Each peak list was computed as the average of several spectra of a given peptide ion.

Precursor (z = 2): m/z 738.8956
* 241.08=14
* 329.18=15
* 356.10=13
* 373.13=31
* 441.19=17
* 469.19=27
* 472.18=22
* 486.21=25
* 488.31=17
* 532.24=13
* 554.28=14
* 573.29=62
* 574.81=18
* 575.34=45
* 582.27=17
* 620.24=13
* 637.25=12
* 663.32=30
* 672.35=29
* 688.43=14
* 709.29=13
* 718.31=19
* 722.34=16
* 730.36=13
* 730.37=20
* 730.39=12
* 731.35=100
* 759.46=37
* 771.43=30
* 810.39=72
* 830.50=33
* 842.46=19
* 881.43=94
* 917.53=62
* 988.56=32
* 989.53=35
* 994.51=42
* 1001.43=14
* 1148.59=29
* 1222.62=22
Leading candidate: VAASC(cam)ASAALSVLTR, high
Chemical formula: C61H109N19O21S
Theoretical neutral mass: 1475.7766 Da
Explained intensity: 29%
Fragment assignments: 329.18 [b4+], 488.31 [y4+], 574.81 [y11++], 575.34 [y5+], 688.43 [y6+], 718.31 [b8+], 730.39 [p-NH3++], 759.46 [y7+], 830.50 [y8+], 917.53 [y9+], 988.56 [y10+], 1148.59 [y11+]

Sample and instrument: Biological source: Zea mays. Note that fragmentation was by CID.